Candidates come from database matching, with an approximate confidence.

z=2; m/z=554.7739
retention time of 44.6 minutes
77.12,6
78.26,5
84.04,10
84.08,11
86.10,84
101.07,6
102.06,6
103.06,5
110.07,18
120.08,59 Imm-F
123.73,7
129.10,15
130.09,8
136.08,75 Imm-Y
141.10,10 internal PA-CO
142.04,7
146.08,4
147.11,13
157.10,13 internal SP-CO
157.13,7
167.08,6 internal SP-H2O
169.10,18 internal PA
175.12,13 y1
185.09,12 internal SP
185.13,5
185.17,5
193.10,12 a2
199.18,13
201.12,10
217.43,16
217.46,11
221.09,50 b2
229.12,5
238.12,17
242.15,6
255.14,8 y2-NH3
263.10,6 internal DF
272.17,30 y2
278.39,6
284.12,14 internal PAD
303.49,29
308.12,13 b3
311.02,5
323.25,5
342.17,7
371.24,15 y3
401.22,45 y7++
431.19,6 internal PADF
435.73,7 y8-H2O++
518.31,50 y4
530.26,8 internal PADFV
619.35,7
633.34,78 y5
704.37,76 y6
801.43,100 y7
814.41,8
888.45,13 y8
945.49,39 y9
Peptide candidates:
1. YGSPADFVPR [0.99]
PTMs: none
Calculated mass: 1107.5349 Da
Mass error: -1.5 ppm
Cleavages seen: 9 of 9
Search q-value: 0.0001
Precursor neutral mass: 1107.533 Da
Stretches of unproven order: none

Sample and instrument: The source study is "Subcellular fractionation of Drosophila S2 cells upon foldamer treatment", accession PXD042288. Sample source (organism): Drosophila melanogaster. The digest was prepared with trypsin. Spectra were recorded on Q Exactive HF using HCD fragmentation.